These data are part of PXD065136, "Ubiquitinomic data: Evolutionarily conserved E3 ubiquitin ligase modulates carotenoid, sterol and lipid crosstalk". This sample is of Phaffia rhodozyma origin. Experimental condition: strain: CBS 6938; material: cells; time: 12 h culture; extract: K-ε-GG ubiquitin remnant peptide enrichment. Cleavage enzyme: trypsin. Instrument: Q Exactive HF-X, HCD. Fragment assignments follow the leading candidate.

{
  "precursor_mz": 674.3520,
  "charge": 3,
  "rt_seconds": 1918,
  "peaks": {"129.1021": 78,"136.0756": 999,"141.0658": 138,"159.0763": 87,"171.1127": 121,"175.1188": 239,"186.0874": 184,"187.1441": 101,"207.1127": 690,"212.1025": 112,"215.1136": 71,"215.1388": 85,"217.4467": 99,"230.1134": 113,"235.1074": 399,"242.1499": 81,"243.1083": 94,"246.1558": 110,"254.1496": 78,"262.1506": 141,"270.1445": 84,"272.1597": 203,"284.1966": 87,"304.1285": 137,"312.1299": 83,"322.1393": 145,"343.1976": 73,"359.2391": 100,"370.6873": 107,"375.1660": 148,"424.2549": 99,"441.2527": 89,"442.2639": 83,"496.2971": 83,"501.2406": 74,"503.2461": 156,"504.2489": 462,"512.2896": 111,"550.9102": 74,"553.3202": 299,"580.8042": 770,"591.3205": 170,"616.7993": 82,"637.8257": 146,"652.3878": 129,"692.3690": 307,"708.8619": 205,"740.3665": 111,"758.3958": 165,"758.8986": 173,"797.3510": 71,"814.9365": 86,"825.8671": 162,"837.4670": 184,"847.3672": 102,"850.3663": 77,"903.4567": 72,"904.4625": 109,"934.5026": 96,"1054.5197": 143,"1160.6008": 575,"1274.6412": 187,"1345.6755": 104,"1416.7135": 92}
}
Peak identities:
y1 +R	175.1188
y2 +S	262.1506
y4 +SK(+114.04)	591.3205
y5 +T	692.3690
y6 +K(+114.04)	934.5026
y8 +PE	1160.6008
y8++	580.8042
y9 +N	1274.6412
y9++	637.8257
y10 +A	1345.6755
y11 +A	1416.7135
y11++	708.8619
y12++ +V	758.3958
y13++ +L	814.9365
b2 +YA	235.1074
b3 +S	322.1393
b3-H2O	304.1285
b4-H2O	375.1660
a2	207.1127
internal AS-H2O	141.0658
internal AS	159.0763
internal VA	171.1127
internal AN	186.0874
internal NP	212.1025
internal ASA	230.1134
internal VAA	242.1499
internal SAL-H2O	254.1496
internal SAL	272.1597
internal ALV	284.1966
internal ASAL	343.1976
Imm-Y	136.0756
y12++ 13C	758.8986
Peptide: YASALVAANPEK(+114.04)TSK(+114.04)SR
Match probability: 50%
Other candidates: anything else (50%)
Precursor neutral mass: 2020.034 Da